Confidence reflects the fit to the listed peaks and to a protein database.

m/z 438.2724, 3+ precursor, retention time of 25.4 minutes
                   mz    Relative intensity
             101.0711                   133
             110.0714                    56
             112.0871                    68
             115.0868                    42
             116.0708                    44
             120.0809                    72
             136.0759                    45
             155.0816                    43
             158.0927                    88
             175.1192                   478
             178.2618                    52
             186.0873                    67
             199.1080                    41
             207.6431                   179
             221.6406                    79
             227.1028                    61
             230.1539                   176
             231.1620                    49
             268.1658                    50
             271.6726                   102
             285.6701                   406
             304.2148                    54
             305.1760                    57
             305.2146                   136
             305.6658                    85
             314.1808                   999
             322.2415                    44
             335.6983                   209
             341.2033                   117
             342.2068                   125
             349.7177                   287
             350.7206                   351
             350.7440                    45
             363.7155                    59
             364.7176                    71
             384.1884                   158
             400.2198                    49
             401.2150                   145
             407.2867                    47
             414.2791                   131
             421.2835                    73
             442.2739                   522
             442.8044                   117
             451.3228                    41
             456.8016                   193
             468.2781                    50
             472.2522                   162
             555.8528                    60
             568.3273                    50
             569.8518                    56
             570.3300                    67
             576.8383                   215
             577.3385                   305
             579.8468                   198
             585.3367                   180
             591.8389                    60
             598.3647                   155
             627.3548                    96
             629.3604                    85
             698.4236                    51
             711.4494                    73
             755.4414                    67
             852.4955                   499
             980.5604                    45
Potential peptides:
#1 (+304.21)-RPGLLAPER (prob. 0.99)
Mods: a TMTpro tag on the N-terminus; Explained intensity: 35%; Bonds covered: 7 of 8; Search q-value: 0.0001; Neutral mass: 1311.795 Da; Order not shown by the fragments: P7-E8
Explained peaks: 112.0871: immonium R-NH3, 158.0927: y1-NH3, 175.1192: y1, 231.1620: b1^2, 268.1658: int(PGL), 305.2146: intact tag, 341.2033: y6-NH3^2, 349.7177: y6^2, 384.1884: y3-NH3, 401.2150: y3, 421.2835: b5^2, 456.8016: b6^2, 472.2522: y4, 569.8518: b8^2, 585.3367: y5, 598.3647: b3-NH3, 698.4236: y6, 711.4494: b4-NH3, 755.4414: y7, 852.4955: y8

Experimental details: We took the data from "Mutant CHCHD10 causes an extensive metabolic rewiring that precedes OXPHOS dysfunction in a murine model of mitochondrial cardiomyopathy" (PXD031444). This one is from Mus musculus. Experimental condition: material: heart. Proteins were subjected to digestion with trypsin. Tandem mass spectra were obtained on Orbitrap Fusion Lumos by means of HCD fragmentation.